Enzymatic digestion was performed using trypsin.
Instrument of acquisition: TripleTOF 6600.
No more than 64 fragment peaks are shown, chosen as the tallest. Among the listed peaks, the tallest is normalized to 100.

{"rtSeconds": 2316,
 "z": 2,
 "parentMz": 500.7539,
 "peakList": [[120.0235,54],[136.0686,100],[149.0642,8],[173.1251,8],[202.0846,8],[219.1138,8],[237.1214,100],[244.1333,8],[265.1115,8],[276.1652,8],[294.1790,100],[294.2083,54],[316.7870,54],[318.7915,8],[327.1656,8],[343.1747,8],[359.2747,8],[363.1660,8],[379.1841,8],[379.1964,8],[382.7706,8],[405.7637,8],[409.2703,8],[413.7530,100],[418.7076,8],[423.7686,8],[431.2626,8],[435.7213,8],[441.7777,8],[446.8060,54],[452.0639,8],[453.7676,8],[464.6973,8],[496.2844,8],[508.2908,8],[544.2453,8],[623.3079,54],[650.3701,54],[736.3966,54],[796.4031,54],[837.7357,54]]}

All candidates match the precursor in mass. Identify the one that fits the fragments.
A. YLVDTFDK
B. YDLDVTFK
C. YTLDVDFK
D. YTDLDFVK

C fits best. Totals of matched b and y ions: 0 for A, 1 for B, 5 for C and 3 for D.

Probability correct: 0.99
Fragment annotation: a2 = 237.1214, y2 = 294.1790, y5 = 623.3079, y6 = 736.3966, b2 = 265.1115, y4 = 508.2908